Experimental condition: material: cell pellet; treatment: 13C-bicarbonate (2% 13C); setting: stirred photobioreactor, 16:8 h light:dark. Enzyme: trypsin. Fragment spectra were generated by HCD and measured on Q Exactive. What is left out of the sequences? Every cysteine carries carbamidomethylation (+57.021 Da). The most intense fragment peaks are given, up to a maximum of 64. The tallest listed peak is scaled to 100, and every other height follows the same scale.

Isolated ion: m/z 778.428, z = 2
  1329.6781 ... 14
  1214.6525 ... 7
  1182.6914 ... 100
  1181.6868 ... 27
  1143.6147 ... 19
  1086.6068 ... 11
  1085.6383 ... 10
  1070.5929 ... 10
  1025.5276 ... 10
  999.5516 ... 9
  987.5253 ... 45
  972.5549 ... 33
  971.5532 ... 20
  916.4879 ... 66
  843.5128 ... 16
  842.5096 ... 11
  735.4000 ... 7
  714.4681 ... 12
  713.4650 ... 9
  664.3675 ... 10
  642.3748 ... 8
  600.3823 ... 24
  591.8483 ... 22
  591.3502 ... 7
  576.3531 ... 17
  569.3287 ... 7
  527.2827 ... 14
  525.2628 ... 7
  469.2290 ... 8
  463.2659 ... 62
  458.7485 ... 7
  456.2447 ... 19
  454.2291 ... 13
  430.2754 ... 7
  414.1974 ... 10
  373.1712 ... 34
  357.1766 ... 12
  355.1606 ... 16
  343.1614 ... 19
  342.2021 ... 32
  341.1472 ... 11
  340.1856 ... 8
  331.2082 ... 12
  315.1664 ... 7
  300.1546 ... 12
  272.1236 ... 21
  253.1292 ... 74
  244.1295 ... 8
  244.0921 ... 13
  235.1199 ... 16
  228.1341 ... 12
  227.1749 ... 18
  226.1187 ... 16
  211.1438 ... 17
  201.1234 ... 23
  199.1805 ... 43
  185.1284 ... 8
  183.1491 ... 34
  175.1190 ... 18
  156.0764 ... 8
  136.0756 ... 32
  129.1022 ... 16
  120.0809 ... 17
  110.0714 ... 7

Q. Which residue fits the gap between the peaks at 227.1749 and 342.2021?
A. For a gap of 115.0272, the match is aspartate (D), with residue mass 115.0269.

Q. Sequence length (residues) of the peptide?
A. Residue count: 15.

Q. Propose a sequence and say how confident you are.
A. LLDAGVAPQDIPLPH - 0.99

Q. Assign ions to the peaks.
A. y1 at 156.0764; y2 at 253.1292; y4 at 463.2659; y5 at 576.3531; y8 at 916.4879; y8^2 at 458.7485; y9 at 987.5253; y11 at 1143.6147; y12 at 1214.6525; y13 at 1329.6781; b2 at 227.1749; b3 at 342.2021; b6 at 569.3287; y2-H2O at 235.1199; a2 at 199.1805; int AGV at 228.1341; int DAG at 244.0921; int LDA at 300.1546; int PQD at 341.1472; int DAGV at 343.1614; int QDI at 357.1766; int PQDI at 454.2291; int PQDIPL at 664.3675; imm H at 110.0714

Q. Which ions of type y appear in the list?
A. y1, y2, y4, y5, y8, y9, y11, y12 and y13.

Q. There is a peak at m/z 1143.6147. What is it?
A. The ion observed at m/z 1143.6147 is y11. It represents the last 11 residues (GVAPQDIPLPH), charge 1+.

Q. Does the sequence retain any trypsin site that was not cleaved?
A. There are none.